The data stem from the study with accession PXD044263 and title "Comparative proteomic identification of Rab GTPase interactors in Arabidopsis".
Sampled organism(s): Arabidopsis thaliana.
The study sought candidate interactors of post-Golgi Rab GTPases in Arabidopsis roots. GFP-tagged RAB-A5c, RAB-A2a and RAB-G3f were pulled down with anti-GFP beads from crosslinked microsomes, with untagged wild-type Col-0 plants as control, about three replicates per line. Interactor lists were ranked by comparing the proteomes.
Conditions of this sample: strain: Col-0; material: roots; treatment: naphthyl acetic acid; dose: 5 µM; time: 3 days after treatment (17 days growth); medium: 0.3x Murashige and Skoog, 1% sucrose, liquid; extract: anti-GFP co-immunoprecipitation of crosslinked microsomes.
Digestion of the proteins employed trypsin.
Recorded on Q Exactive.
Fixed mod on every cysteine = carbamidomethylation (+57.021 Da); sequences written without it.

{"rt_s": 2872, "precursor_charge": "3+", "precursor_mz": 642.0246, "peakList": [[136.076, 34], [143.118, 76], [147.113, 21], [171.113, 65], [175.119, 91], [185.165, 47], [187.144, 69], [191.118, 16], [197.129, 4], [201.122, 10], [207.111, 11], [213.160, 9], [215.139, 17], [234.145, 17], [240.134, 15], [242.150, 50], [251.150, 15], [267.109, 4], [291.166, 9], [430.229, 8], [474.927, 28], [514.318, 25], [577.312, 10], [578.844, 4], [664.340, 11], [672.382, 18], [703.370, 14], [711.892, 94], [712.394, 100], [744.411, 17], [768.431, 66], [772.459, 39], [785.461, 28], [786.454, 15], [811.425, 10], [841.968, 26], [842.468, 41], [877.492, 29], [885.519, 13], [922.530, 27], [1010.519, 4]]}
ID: GLAFLHEEVRPHIIHR (99%)
Modifications: none | Elemental formula: C88H138N28O21 | Precursor mass error: -3.7 ppm | Intensity explained: 60% | Backbone bonds with an ion: 8 of 15 | Measured neutral mass: 1923.052 Da
Ions assigned: 143.118 [a2], 171.113 [b2], 175.119 [y1], 242.150 [b3], 251.150 [LH internal], 267.109 [HE internal], 514.318 [y8 2+], 578.844 [y9 2+], 711.892 [y11 2+], 712.394 [y11 2+ iso1], 768.431 [y12 2+], 772.459 [y6], 841.968 [y13 2+], 842.468 [y13 2+ iso1], 877.492 [y14 2+]